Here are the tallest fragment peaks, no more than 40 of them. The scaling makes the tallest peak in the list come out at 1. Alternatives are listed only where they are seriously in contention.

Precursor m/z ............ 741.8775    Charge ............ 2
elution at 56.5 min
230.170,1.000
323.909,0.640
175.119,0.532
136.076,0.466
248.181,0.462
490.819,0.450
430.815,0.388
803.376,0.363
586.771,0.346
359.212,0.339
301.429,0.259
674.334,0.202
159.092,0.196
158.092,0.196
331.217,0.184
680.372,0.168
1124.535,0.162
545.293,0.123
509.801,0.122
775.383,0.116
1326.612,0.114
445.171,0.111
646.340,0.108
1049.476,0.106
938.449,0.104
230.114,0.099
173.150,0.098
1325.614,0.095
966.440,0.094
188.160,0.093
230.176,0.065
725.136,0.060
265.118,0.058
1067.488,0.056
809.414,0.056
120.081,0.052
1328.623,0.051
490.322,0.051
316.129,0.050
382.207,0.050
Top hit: [TMT6plex]-EWEEYTQIR
Assignment confidence: very strong
Modifications: a TMT 6/10/11-plex tag on the N-terminus; Formula: C64[13C]4H100N15[15N]O21; Precursor mass error: +3.4 ppm; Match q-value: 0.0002; Protein's organism: Mus musculus; Measured neutral mass: 1481.740 Da; Stretches of unproven order: Q7-I8
Identified fragments:
230.170,1.000 = whole tag
323.909,0.640 = none
175.119,0.532 = y1
136.076,0.466 = Imm-Y
248.181,0.462 = none
490.819,0.450 = none
430.815,0.388 = none
803.376,0.363 = b4
586.771,0.346 = none
359.212,0.339 = b1
301.429,0.259 = none
674.334,0.202 = b3
159.092,0.196 = Imm-W
158.092,0.196 = y1-NH3
331.217,0.184 = a1
680.372,0.168 = y5
1124.535,0.162 = y8
545.293,0.123 = b2
509.801,0.122 = none
775.383,0.116 = a4
1326.612,0.114 = none
445.171,0.111 = int(WEE)
646.340,0.108 = a3
1049.476,0.106 = b6-H2O
938.449,0.104 = y7
230.114,0.099 = int(TQ)
173.150,0.098 = none
1325.614,0.095 = none
966.440,0.094 = b5
188.160,0.093 = none
230.176,0.065 = none
725.136,0.060 = none
265.118,0.058 = int(YT)
1067.488,0.056 = b6
809.414,0.056 = y6
120.081,0.052 = none
1328.623,0.051 = none
490.322,0.051 = none
316.129,0.050 = int(WE)
382.207,0.050 = none

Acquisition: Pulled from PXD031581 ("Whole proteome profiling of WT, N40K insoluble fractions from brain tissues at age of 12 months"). Derived from Mus musculus. Sample conditions: run type: fraction series; material: hippocampus; time: 12 months of age; extract: RIPA-insoluble fraction (8 M urea, 2% SDS); tmt mix: wild type and N40K transgenic; fraction: 30. The proteins had been digested by trypsin. Fragmentation was carried out by HCD, with Q Exactive HF as the instrument.